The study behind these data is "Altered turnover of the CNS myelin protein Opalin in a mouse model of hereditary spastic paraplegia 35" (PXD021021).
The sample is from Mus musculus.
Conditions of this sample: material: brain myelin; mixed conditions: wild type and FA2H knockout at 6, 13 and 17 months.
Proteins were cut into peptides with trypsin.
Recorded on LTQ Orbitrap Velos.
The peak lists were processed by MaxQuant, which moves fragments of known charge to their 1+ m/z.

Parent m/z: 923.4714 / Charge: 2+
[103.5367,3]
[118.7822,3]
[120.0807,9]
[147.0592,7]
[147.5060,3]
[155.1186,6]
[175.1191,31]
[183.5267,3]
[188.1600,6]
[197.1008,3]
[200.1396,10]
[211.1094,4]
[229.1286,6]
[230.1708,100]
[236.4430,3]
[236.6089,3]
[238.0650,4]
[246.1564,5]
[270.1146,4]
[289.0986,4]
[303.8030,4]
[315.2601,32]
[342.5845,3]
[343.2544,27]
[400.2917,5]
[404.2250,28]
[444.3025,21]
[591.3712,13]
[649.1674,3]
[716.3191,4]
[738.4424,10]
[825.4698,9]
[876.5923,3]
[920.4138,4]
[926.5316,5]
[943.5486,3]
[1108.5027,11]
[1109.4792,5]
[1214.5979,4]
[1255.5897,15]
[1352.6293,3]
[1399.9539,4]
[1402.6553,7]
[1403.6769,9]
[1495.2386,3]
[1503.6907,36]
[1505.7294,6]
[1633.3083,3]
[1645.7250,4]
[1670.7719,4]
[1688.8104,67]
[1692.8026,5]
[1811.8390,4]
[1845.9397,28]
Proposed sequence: [TMT6plex]-ITFFSTNC[Propionamide]VEGTAR (99%)
Modifications: a TMT 6/10/11-plex tag on the N-terminus and propionamide on C8
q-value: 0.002
Source protein: Sodium/potassium-transporting ATPase subunit alpha-3 (Atp1a3, Q6PIC6)
Observed mass: 1844.928 Da
Residues the ladder does not order: T6-C8, V9-E10, G11-T12
Marked peaks:
- 175.1191: y1
- 246.1564: y2
- 404.2250: y4
- 1108.5027: y10
- 1255.5897: y11
- 1402.6553: y12
- 1503.6907: y13
- 343.2544: b1
- 444.3025: b2
- 591.3712: b3
- 738.4424: b4
- 825.4698: b5
- 1214.5979: b8
- 229.1286: y2-NH3
- 315.2601: a1
- 1845.9397: precursor
- 289.0986: int. NC[Propionamide]
- 120.0807: imm(F)
- 230.1708: whole tag